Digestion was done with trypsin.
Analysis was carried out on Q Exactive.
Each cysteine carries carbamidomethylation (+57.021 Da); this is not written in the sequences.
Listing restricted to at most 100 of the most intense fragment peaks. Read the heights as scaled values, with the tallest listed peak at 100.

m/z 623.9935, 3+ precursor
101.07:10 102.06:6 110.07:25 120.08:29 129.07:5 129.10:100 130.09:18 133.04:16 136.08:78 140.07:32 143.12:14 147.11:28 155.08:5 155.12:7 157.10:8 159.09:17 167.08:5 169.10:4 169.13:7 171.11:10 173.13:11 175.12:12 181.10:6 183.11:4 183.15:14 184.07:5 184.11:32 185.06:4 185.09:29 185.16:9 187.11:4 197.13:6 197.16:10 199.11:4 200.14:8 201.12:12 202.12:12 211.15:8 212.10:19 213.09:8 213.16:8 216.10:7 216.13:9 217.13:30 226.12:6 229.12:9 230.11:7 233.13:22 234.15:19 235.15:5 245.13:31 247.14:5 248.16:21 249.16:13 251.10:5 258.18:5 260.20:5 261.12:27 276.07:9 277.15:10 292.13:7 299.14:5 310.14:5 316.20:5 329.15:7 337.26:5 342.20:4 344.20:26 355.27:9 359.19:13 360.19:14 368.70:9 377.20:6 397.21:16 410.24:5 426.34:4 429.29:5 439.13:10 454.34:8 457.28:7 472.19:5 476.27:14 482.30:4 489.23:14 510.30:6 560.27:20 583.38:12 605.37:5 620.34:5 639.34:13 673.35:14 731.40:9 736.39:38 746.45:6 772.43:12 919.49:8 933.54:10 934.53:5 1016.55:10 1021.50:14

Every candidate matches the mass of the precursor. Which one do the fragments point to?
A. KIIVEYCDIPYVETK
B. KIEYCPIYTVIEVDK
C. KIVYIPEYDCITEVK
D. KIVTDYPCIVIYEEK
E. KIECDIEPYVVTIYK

A

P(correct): 99%
Interpreted peaks: imm E = 102.06, y1-H2O = 129.10, y1-NH3 = 130.09, imm C(cam) = 133.04, imm Y = 136.08, y1 = 147.11, b3-H2O++ = 169.13, y2 = 248.16, b3-H2O = 337.26, int. IVE = 342.20, b3 = 355.27, y3-H2O = 359.19, int. PYV = 360.19, y6++ = 368.70, y3 = 377.20, a4 = 426.34, int. YCD = 439.13, b4 = 454.34, y4 = 476.27, int. DIPY = 489.23, b5 = 583.38, y5 = 639.34, y6 = 736.39, b6 = 746.45, b8 = 1021.50